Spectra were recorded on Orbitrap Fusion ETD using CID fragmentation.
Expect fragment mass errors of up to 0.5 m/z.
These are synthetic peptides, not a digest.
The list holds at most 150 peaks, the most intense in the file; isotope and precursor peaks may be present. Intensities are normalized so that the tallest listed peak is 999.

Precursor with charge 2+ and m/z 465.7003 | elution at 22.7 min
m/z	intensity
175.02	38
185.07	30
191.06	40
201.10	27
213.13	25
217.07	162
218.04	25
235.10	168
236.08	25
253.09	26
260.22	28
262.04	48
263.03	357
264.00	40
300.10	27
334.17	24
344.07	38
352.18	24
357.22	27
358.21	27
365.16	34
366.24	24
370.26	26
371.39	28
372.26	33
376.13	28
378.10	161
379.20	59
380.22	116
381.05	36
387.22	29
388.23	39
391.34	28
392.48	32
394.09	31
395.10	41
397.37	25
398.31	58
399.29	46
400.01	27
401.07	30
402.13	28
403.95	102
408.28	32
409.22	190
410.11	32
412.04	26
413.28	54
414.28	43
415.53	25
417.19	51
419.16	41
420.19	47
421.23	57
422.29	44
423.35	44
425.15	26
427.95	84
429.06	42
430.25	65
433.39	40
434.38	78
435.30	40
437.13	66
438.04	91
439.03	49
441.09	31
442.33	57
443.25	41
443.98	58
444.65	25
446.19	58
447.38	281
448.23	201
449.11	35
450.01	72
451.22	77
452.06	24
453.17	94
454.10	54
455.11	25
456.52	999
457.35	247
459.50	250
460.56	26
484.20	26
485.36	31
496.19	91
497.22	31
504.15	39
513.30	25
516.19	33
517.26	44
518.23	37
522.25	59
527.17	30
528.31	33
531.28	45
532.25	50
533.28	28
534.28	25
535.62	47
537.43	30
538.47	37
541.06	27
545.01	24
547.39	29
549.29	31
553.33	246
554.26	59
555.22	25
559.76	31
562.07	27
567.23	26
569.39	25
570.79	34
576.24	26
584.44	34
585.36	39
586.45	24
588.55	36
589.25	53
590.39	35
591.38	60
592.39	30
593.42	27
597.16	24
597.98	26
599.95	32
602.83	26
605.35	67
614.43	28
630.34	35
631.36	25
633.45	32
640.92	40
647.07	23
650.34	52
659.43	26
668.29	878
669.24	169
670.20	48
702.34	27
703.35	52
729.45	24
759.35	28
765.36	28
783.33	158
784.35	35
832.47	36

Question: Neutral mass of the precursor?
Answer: 929.386 Da, found by subtracting 1.00728 from the m/z and multiplying the difference by 2.

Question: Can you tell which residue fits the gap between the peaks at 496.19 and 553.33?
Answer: A gap of 57.14 fits glycine (G), residue mass 57.02.

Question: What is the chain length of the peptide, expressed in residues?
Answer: It has 8 residues.

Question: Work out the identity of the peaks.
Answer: a2 (235.10); b2 (263.03); b3 (378.10); b3 13C (379.20); y3 (409.22); y3 13C (410.11); precursor-18(2+) (456.52); y4 (496.19); y4 13C (497.22); b5-18 (504.15); b5 (522.25); y5 (553.33); y5 13C (554.26); y6 (668.29); b6 (669.24); b6 13C (670.20); y7 (783.33); y7 13C (784.35)

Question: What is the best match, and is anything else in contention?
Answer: {"FDDGSFSR": 0.99}

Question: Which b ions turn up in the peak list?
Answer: b2, b3, b5 and b6.

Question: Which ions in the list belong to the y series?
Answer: y3, y4, y5, y6 and y7.

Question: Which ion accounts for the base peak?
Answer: m/z 456.52 is precursor-18(2+): the whole peptide after loss of water.